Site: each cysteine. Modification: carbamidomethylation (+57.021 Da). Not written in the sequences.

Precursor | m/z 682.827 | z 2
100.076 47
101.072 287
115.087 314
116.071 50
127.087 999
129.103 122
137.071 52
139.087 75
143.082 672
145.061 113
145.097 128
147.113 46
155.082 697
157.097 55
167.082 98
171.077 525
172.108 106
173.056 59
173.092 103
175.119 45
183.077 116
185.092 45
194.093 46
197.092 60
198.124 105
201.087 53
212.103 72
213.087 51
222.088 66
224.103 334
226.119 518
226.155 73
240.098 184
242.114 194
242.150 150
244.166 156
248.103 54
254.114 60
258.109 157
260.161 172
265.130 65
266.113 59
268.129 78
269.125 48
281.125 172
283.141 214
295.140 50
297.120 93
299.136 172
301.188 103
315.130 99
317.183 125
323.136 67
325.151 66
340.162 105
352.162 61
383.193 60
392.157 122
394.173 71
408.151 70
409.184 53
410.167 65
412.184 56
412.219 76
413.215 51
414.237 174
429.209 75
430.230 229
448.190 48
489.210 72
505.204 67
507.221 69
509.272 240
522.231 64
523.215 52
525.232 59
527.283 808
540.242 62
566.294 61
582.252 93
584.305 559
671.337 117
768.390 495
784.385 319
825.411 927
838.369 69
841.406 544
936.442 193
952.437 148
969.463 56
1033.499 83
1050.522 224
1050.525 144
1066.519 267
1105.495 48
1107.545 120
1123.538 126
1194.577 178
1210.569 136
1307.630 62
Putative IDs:
1) GP[+15.9949]SGPQGPSGPP[+15.9949]GP[+15.9949]K, probability 0.40
2) GPSGP[+15.9949]QGPSGPP[+15.9949]GP[+15.9949]K, probability 0.25
Neutral mass: 1363.639 Da
Peak assignments for the leading candidate: 101.072 Imm-Q, 129.103 y1-H2O, 143.082 a2, 147.113 y1, 171.077 b2, 224.103 internal SGP-H2O, 240.098 b3-H2O, 242.114 internal SGP, 242.150 y2-H2O, 258.109 b3, 260.161 y2, 268.129 internal GPP[+15.9949], 283.141 internal GPQ, 297.120 b4-H2O, 299.136 internal GPSG, 315.130 b4, 317.183 y3, 325.151 internal GPP[+15.9949]G, 340.162 internal GPQG, 394.173 b5-H2O, 412.184 b5, 412.219 y4-H2O, 430.230 y4, 522.231 b6-H2O, 523.215 b6-NH3, 527.283 y5, 540.242 b6, 584.305 y6, 671.337 y7, 768.390 y8, 825.411 y9, 838.369 b10, 936.442 y10-NH3, 1033.499 y11-NH3, 1050.522 y11, 1105.495 b13, 1107.545 y12, 1194.577 y13, 1307.630 y14

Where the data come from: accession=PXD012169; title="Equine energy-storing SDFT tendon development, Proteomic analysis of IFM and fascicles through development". Biological source: Equus caballus. Experimental condition: material: superficial digital flexor tendon fascicles; time: 1-2 years. Enzymatic digestion was performed using trypsin. Note that the instrument was Q Exactive.